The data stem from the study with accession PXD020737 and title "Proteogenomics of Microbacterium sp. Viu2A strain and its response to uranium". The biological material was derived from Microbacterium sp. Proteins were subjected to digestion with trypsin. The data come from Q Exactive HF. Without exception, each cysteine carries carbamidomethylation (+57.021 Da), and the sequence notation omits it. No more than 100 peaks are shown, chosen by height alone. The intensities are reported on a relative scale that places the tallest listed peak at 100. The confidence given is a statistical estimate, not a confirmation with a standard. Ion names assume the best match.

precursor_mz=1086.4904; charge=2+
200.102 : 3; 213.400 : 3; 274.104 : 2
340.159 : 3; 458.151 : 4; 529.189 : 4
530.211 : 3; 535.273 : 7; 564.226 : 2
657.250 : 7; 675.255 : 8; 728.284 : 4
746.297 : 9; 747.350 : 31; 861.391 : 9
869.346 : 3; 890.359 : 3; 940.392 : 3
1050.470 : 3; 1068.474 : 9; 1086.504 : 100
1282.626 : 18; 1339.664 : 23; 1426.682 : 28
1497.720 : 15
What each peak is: y(5) 535.273; y(7) 747.350; y(8) 861.391; y(12) 1282.626; y(13) 1339.664; y(14) 1426.682; y(15) 1497.720; b(3) 274.104; b(7) 675.255; b(8) 746.297; b(10) 890.359; b(5)-H2O 458.151; b(6)-H2O 529.189; b(7)-H2O 657.250; b(8)-H2O 728.284; b(12)-H2O 1068.474; int. AQ 200.102; int. PQN 340.159; int. PDSTE 530.211
Best candidate: SEGSDAQASGPVPQNPDSTEAK
Confidence in the match: 90%
PTMs: none
Molecular formula: C87H138N26O39
Calculated mass: 2170.9614 Da
Explained intensity: 63%
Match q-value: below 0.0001
Precursor neutral mass: 2170.966 Da